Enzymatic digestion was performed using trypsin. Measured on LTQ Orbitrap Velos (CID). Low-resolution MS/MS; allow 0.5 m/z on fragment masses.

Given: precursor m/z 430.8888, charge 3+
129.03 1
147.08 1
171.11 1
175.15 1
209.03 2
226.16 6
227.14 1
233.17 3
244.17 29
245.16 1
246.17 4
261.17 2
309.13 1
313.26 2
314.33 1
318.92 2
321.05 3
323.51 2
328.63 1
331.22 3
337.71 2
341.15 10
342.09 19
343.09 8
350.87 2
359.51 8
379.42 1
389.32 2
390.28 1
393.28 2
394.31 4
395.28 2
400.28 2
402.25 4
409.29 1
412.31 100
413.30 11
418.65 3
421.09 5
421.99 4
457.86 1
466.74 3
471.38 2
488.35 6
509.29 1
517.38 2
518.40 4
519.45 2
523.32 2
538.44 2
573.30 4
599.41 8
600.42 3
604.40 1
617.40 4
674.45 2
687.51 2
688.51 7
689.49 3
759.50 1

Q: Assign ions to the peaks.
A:
mz,ion
246.17,y(2)
337.71,b(6)^2
341.15,y(3)-H2O
466.74,b(8)^2
488.35,y(4)
523.32,b(9)^2
538.44,y(9)^2
573.30,b(5)
599.41,y(5)-H2O
600.42,y(5)-H2O M+1
617.40,y(5)

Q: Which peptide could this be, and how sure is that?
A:
- SKEDITEEIAR [99%]